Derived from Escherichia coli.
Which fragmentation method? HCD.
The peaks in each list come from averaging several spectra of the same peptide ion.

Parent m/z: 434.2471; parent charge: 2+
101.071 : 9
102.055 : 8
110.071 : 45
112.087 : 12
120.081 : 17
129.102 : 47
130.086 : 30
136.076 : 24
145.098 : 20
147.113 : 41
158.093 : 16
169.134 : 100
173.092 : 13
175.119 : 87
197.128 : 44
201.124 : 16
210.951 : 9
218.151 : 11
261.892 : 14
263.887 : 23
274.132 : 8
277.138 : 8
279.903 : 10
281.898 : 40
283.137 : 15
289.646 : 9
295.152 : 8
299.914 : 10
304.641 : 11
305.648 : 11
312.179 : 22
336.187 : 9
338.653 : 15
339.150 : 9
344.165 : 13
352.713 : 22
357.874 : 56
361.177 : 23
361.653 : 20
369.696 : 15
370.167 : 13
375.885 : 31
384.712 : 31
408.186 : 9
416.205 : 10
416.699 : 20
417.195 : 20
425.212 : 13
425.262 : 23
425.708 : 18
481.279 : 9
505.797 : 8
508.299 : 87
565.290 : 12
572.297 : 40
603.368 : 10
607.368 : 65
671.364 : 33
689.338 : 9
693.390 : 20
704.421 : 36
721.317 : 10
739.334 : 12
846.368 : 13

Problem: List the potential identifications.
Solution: VPVM[Oxidation]IHR
Assignment confidence: 99%

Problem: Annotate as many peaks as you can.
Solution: a2 (169.134), y1 (175.119), y4-CH4SO (508.299), y5-CH4SO (607.368), imm(H) (110.071), b2 (197.128), y4 (572.297), y6-CH4SO (704.421), y5 (671.364), y6++ (384.712), y3 (425.262), y2 (312.179), y6-CH4SO++ (352.713), y1-NH3 (158.093), int. PVM[Oxidation] (344.165), imm(R-NH3) (112.087), y5++ (336.187), y2-NH3 (295.152)

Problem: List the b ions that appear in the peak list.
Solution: b2.

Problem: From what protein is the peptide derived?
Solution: Threonine--tRNA ligase (thrS, P0A8M3), residues 506 to 512.

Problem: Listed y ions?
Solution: y1, y2, y3, y4, y5 and y6.